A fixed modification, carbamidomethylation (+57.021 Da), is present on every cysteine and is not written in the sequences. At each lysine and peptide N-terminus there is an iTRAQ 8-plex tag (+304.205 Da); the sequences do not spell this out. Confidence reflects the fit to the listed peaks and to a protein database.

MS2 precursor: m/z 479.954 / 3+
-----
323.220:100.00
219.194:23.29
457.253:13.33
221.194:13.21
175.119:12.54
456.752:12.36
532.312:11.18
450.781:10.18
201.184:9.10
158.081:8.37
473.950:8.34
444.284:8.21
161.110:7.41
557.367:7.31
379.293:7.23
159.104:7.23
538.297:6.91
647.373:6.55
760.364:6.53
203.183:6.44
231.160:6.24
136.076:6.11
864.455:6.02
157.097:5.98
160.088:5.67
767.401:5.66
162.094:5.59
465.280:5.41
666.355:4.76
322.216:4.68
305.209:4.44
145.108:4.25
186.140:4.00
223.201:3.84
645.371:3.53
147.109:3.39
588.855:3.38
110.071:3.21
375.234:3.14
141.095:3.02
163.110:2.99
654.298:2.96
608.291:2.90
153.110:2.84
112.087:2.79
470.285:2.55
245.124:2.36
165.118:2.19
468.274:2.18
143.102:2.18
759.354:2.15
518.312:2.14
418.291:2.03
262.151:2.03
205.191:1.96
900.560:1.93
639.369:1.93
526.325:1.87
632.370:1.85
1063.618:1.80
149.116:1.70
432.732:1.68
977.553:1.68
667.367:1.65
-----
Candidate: RLPTQYISR, firm, 99%
Molecular formula: C57[13C]7H108N19[15N]O17
Explained intensity: 25%
Residues whose order the peaks leave open: none
Annotated peaks: y1 = 175.119, y2 = 262.151, y3 = 375.234, y4 = 538.297, y5 = 666.355, y6 = 767.401, y7 = 864.455, y7++ = 432.732, b1++ = 231.160, b5 = 900.560, b5++ = 450.781, b6 = 1063.618, b6++ = 532.312, b7++ = 588.855, b8++ = 632.370, y2-NH3 = 245.124, b2-NH3 = 557.367, parent-H2O+++ = 473.950, imm R-NH3 = 112.087, imm Y = 136.076

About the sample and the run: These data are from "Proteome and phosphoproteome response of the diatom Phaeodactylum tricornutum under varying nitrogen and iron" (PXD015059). The analysed material came from Phaeodactylum tricornutum. The sample was digested using trypsin. MS/MS acquired on LTQ Orbitrap Velos.